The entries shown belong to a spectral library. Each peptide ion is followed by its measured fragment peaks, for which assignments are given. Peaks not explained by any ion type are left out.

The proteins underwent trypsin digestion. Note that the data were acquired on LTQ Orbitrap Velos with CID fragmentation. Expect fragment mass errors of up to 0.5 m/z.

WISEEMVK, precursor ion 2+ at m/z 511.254
	[272.15, 33%] a2
	[300.16, 16%] b2
	[502.54, 91%] precursor-H2O++
	[506.28, 4%] y4
	[635.43, 11%] y5
	[636.41, 5%] y5 isotope
	[722.38, 100%] y6
	[835.45, 4%] y7
Match confidence: high

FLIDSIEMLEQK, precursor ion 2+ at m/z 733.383
	[233.13, 16%] a2
	[261.11, 26%] b2
	[374.24, 8%] b3
	[386.22, 27%] y3-H2O
	[404.25, 34%] y3
	[489.26, 19%] b4
	[517.35, 27%] y4
	[558.40, 8%] b5-H2O
	[576.34, 14%] b5
	[594.49, 14%] y10-H2O++
	[603.38, 24%] y10++
	[648.41, 38%] y5
	[671.46, 22%] b6-H2O
	[689.49, 22%] b6
	[724.55, 14%] precursor-H2O++
	[777.45, 98%] y6
	[778.45, 13%] y6 isotope
	[818.55, 19%] b7
	[890.60, 31%] y7
	[931.42, 15%] b8-H2O
	[949.45, 22%] b8
	[977.60, 47%] y8
	[978.62, 9%] y8 isotope
	[1044.54, 18%] b9-H2O
	[1062.58, 58%] b9
	[1063.60, 14%] b9 isotope
	[1092.61, 100%] y9
	[1093.62, 20%] y9 isotope
	[1187.65, 10%] y10-H2O
	[1191.63, 15%] b10
	[1205.69, 88%] y10
	[1206.70, 26%] y10 isotope
	[1319.79, 11%] b11
Match confidence: high

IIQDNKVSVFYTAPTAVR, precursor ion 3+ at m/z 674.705
	[543.34, 100%] y5
	[544.32, 12%] y5 isotope
	[572.71, 8%] b10++
	[614.42, 30%] y6
	[615.42, 8%] y6 isotope
	[696.06, 17%] b12-H2O++
	[704.92, 22%] b12++
	[715.47, 34%] y7
	[716.50, 10%] y7 isotope
	[731.52, 71%] b13-H2O++
	[740.57, 65%] b13++
	[834.67, 7%] y15++
	[878.54, 18%] y8
	[898.64, 19%] y16++ or b8
	[997.65, 15%] b9
Match confidence: high

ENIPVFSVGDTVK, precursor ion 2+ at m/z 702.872
	[226.04, 3%] b2-H2O
	[243.99, 6%] b2
	[339.15, 4%] b3-H2O
	[357.16, 10%] b3
	[519.32, 11%] y5
	[524.87, 37%] y10++
	[535.27, 9%] b5-H2O
	[581.38, 7%] y11++
	[618.36, 6%] y6
	[682.41, 6%] b6-H2O
	[852.50, 20%] y8
	[853.53, 7%] y8 isotope
	[951.59, 3%] y9
	[1048.62, 100%] y10
	[1049.62, 28%] y10 isotope
Match confidence: high

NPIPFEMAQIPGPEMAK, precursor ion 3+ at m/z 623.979
	[325.27, 2%] b3
	[365.34, 27%] y7++
	[421.75, 2%] y8++
	[450.81, 10%] b8++
	[514.88, 20%] b9++
	[557.45, 6%] y5-H2O
	[558.58, 1%] y5-H2O isotope
	[562.54, 2%] b10-H2O++
	[571.48, 70%] b10++
	[575.36, 2%] y5
	[632.54, 2%] y6
	[698.50, 2%] b6
	[729.44, 100%] y7
	[730.45, 25%] y7 isotope
	[773.61, 2%] y14++
	[829.54, 4%] b7
	[842.50, 3%] y8
	[843.55, 2%] y8 isotope
	[900.57, 2%] b8
	[1028.58, 40%] b9
	[1029.59, 16%] b9 isotope
	[1141.61, 12%] b10
	[1142.66, 6%] b10 isotope
Match confidence: high